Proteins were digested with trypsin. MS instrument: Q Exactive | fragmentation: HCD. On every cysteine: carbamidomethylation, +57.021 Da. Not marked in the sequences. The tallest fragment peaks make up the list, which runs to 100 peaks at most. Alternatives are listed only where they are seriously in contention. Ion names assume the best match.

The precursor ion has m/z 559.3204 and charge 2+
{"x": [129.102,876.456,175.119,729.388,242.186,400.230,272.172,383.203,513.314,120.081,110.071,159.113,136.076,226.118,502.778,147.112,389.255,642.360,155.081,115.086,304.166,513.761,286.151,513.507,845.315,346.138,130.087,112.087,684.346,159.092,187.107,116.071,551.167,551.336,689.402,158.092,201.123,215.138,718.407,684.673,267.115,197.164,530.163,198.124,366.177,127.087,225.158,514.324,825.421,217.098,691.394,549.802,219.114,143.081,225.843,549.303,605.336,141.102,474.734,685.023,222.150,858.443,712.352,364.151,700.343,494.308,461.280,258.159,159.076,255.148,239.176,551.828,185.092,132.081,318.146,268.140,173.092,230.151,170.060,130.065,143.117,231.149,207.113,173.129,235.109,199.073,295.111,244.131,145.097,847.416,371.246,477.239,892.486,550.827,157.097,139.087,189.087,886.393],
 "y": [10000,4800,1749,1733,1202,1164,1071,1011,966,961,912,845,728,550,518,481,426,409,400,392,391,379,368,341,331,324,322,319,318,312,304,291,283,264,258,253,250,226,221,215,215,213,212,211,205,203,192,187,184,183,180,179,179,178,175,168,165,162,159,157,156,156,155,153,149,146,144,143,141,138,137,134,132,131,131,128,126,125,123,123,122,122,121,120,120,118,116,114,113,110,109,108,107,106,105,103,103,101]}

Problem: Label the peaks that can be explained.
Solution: 112.087 [imm. R-NH3] | 120.081 [imm. F] | 158.092 [y1-NH3] | 175.119 [y1] | 225.158 [b2-NH3] | 242.186 [b2] | 286.151 [y2-NH3] | 346.138 [internal-FSE-H2O] | 364.151 [internal-FSE] | 371.246 [b3-H2O] | 383.203 [y3-NH3] | 389.255 [b3] | 400.230 [y3] | 502.778 [y8++] | 513.314 [y4] | 642.360 [y5] | 718.407 [b6] | 729.388 [y6] | 858.443 [y7-H2O] | 876.456 [y7]

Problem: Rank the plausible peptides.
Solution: LKFSEIPQR, very strong, 99%

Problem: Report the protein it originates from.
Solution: SWI/SNF-related matrix-associated actin-dependent regulator of chromatin subfamily D member 3 (SMARCD3, Q6STE5), residues 320 to 328.

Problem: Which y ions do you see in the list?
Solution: y1, y3, y4, y5, y6, y7 and y8.

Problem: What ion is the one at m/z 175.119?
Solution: It is y1 at m/z 175.119: the last residue (R), charge 1+.